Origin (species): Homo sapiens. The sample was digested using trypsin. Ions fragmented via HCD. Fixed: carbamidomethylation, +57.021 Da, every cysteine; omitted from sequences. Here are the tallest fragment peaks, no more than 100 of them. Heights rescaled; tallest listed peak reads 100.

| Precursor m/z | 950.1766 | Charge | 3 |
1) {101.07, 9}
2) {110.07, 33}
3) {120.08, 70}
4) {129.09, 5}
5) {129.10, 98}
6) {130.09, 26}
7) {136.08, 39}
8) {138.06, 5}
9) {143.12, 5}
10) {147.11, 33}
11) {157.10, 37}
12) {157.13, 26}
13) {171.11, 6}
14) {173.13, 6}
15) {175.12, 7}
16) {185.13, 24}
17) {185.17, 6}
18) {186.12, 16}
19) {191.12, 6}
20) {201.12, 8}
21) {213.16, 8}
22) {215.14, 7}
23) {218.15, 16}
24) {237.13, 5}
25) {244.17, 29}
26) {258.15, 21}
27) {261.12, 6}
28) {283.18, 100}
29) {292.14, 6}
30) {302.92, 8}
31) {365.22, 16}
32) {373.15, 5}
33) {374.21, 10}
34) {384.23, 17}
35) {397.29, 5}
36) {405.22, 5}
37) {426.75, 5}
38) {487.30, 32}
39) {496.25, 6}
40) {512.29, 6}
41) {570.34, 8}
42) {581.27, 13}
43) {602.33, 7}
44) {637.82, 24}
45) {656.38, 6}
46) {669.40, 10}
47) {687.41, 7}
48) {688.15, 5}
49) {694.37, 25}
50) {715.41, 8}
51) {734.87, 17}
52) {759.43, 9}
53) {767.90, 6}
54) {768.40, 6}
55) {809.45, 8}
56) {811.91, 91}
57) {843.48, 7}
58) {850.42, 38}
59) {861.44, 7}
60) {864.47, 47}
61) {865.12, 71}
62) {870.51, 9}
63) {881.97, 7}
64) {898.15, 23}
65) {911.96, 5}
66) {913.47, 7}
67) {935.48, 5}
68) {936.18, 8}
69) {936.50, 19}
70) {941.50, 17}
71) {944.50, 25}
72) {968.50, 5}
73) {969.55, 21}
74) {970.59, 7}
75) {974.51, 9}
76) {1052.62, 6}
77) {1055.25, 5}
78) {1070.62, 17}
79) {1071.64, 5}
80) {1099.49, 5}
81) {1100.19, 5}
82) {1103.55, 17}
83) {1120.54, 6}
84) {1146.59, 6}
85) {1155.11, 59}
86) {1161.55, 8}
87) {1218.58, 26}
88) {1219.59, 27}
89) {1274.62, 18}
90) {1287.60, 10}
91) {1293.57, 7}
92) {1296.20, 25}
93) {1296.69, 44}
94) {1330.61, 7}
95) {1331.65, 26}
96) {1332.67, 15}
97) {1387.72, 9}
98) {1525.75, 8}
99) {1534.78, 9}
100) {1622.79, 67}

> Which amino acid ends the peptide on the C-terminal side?
Arginine, symbol R.

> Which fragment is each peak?
175.12 [y1 +R], 374.21 [y3 +QA], 487.30 [y4 +I], 602.33 [y5 +D], 715.41 [y6 +L], 843.48 [y7 +Q], 974.51 [y8 +M], 1103.55 [y9 +E], 1218.58 [y10 +D], 1331.65 [y11 +L], 734.87 [y12^2 +H], 1525.75 [y13 +G], 1622.79 [y14 +P], 811.91 [y14^2], 861.44 [y15^2 +V], 911.96 [y16^2 +T], 968.50 [y17^2 +L], 1155.11 [y20^2 +PYI], 1296.20 [y23^2 +PGK], 898.15 [y24^3 +T], 157.10 [b1 +[Carbamyl]-I], 258.15 [b2 +T], 759.43 [b14^2], 1146.59 [y20-17^2], 864.47 [b16-18^2], 129.10 [a1], 944.50 [parent-17^3], 173.13 [internal-TV-28], 186.12 [internal-GK], 201.12 [internal-TV], 215.14 [internal-LT], 261.12 [internal-PY], 283.18 [internal-PGK], 292.14 [internal-PGH], 384.23 [internal-TPGK], 656.38 [internal-PGKPYI], 687.41 [internal-PYILTV], 101.07 [Q immonium], 110.07 [H immonium], 136.08 [Y immonium], 1219.59 [y10 13C], 1296.69 [y23^2 13C]

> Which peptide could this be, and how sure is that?
[Carbamyl]-ITPGKPYILTVPGHLDEMQLDIQAR
Probability: 99%